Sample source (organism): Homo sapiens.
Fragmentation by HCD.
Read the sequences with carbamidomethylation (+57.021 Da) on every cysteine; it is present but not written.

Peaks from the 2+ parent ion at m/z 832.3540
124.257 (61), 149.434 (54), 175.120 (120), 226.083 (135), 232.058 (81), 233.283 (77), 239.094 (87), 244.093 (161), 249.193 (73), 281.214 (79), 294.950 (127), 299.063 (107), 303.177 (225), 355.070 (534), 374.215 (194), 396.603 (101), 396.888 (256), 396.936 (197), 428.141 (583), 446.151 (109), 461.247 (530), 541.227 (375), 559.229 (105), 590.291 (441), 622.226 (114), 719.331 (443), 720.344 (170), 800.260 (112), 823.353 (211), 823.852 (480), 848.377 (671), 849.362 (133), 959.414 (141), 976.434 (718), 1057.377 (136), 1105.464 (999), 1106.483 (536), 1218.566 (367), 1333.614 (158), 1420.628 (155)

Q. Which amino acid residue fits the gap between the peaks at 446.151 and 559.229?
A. Taking the difference yields 113.078, in agreement with leucine or isoleucine (L/I), residue mass 113.084.

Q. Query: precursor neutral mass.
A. The neutral mass is 1662.693 Da, from (m/z − 1.00728) × 2.

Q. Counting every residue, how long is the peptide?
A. Its length is 14 residues.

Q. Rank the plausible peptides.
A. ENSDLEQEEESAQR (confidence 99%)

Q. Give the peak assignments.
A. 175.120 [y(1)], 226.083 [b(2)-H2O], 244.093 [b(2)], 303.177 [y(2)], 374.215 [y(3)], 428.141 [b(4)-H2O], 446.151 [b(4)], 461.247 [y(4)], 541.227 [b(5)-H2O], 559.229 [b(5)], 590.291 [y(5)], 719.331 [y(6)], 823.353 [prec-H2O++], 823.852 [prec-NH3++], 848.377 [y(7)], 959.414 [y(8)-NH3], 976.434 [y(8)], 1105.464 [y(9)], 1218.566 [y(10)], 1420.628 [y(12)]

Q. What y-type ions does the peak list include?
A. y1, y2, y3, y4, y5, y6, y7, y8, y9, y10 and y12.

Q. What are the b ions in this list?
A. b2, b4 and b5.

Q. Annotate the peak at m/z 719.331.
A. The ion y(6) gives the peak at m/z 719.331; it corresponds to the last 6 residues (EESAQR), charge 1+.